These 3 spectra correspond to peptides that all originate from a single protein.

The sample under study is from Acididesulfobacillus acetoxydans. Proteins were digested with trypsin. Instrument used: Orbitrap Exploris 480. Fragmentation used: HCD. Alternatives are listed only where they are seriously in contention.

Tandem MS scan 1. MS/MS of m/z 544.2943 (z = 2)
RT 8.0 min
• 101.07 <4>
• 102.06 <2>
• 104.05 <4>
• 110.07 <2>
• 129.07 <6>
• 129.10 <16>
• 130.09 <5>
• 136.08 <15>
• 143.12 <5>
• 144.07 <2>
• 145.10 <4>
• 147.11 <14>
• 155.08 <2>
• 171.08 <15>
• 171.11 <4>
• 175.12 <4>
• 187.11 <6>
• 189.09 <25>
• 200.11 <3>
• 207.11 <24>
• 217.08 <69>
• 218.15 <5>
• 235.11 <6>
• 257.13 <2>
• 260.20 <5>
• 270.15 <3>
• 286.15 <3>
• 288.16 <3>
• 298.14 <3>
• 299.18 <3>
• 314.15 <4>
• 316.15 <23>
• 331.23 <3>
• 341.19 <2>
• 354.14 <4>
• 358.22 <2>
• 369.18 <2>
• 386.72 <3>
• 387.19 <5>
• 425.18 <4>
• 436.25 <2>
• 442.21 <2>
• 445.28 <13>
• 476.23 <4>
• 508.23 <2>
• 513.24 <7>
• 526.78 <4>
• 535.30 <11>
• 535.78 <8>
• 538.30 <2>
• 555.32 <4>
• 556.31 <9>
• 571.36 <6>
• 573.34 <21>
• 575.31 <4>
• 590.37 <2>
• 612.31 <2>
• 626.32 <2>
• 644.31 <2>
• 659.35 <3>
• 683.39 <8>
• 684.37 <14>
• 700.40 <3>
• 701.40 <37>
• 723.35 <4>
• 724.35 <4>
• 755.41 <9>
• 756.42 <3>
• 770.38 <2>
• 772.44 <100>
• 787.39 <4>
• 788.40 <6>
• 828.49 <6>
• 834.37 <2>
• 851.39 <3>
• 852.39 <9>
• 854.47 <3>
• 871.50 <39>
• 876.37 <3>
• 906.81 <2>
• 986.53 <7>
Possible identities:
* TDVAQQNALK - near certain
Explained peaks: 101.07: Q immonium; 129.10: y1-H2O; 130.09: y1-NH3; 143.12: int VA-CO; 147.11: y1; 171.11: int VA; 189.09: a2; 200.11: int AQ; 217.08: b2; 257.13: int QQ; 260.20: y2; 288.16: a3; 298.14: b3-H2O; 299.18: int VAQ; 314.15: int QNA; 316.15: b3; 331.23: y3; 369.18: b4-H2O; 386.72: y7 2+; 387.19: b4; 436.25: y8 2+; 442.21: int AQQN; 445.28: y4; 535.78: prec-NH3 2+; 556.31: y5-NH3; 573.34: y5; 684.37: y6-NH3; 701.40: y6; 755.41: y7-NH3; 772.44: y7; 871.50: y8; 986.53: y9

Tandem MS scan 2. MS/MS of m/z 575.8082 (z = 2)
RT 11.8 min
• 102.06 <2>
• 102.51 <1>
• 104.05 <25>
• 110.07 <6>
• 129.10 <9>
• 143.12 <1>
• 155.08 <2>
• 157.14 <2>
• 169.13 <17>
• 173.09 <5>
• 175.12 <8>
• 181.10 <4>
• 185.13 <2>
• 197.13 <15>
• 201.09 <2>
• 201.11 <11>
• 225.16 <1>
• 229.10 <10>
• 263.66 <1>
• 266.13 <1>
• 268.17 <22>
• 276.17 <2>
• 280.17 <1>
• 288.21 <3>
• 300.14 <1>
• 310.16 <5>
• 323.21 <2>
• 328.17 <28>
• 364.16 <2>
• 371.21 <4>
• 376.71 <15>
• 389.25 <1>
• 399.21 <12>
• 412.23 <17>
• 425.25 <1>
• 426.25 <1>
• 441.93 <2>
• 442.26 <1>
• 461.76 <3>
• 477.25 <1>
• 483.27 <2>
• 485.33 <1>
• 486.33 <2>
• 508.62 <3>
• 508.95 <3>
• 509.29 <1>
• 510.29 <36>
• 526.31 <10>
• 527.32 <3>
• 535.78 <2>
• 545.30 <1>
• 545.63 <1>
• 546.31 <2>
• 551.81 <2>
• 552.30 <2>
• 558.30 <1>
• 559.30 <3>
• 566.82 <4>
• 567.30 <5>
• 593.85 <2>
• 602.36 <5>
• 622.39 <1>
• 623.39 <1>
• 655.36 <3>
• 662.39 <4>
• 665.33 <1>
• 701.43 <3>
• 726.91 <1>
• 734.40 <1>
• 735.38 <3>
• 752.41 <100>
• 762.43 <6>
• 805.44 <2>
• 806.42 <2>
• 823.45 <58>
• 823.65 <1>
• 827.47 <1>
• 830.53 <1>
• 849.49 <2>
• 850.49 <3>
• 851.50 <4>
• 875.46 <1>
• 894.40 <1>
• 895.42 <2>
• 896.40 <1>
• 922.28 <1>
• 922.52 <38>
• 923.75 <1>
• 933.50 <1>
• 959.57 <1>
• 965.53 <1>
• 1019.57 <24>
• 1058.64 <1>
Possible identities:
* MPVAPEHLTR - near certain
Explained peaks: 102.06: E immonium; 104.05: M immonium; 110.07: H immonium; 169.13: int PV-CO; 175.12: y1; 197.13: int PV; 201.11: a2; 229.10: b2; 268.17: int PVA; 276.17: y2; 310.16: b3-H2O; 328.17: b3; 364.16: int PEH; 371.21: a4; 376.71: y6 2+; 389.25: y3; 399.21: b4; 412.23: y7 2+; 461.76: y8 2+; 477.25: int PEHL; 509.29: y4-NH3; 510.29: y9 2+; 526.31: y4; 655.36: y5; 734.40: y6-H2O; 735.38: y6-NH3; 752.41: y6; 805.44: y7-H2O; 806.42: y7-NH3; 823.45: y7; 922.52: y8; 1019.57: y9

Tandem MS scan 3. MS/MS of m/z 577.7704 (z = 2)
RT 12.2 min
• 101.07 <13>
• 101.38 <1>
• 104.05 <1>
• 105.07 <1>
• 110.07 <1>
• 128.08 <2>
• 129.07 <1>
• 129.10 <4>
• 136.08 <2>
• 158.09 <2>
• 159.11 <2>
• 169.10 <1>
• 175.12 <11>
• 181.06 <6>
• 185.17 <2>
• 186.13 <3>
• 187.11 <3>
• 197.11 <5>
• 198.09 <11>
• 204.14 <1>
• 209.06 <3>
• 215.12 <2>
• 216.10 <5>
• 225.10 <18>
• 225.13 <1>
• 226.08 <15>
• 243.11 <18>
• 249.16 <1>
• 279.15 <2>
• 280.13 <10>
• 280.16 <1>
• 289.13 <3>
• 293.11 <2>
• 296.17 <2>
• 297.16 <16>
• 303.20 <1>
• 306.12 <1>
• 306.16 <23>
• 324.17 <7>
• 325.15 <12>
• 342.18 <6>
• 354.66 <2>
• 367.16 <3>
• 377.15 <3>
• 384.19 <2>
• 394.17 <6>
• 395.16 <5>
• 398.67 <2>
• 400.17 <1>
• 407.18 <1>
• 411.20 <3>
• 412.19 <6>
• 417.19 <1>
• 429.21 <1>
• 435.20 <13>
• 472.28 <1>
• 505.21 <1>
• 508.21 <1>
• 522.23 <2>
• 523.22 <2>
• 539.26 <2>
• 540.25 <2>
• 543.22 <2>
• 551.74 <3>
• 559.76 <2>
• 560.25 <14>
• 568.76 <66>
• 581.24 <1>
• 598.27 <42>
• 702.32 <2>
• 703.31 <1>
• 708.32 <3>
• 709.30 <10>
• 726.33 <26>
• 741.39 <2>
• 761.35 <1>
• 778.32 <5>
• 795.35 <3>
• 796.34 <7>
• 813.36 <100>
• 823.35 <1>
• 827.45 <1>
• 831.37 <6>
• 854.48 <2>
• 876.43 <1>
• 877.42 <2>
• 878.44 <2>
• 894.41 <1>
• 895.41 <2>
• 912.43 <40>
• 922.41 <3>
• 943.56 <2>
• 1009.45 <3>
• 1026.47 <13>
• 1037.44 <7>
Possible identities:
* QNVSQYEMR - near certain
Explained peaks: 101.07: a1; 104.05: M immonium; 136.08: Y immonium; 158.09: y1-NH3; 159.11: int VS-CO; 169.10: int VS-H2O; 175.12: y1; 187.11: int VS; 198.09: int SQ-H2O; 215.12: a2; 216.10: int SQ; 225.10: b2-H2O; 226.08: b2-NH3; 243.11: b2; 289.13: y2-NH3; 293.11: int YE; 306.16: y2; 324.17: b3-H2O; 325.15: b3-NH3; 342.18: b3; 354.66: y5-H2O 2+; 398.67: y6-NH3 2+; 407.18: y6 2+; 411.20: b4-H2O; 412.19: b4-NH3; 417.19: y3-H2O; 429.21: b4; 435.20: y3; 508.21: int SQYE; 539.26: b5-H2O; 540.25: b5-NH3; 568.76: prec-H2O 2+; 581.24: y4-NH3; 598.27: y4; 702.32: b6-H2O; 703.31: b6-NH3; 708.32: y5-H2O; 709.30: y5-NH3; 726.33: y5; 795.35: y6-H2O; 796.34: y6-NH3; 813.36: y6; 831.37: b7-H2O; 894.41: y7-H2O; 895.41: y7-NH3; 912.43: y7; 1009.45: y8-NH3; 1026.47: y8

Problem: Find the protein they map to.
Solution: ATPase involved in chromosome partitioning (DEACI_0310, A0A8S0W5B9).

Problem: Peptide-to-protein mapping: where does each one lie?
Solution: MPVAPEHLTR (243-252), TDVAQQNALK (633-642), QNVSQYEMR (676-684).

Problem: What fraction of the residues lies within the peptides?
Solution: 3% of the sequence (29 out of 896 residues).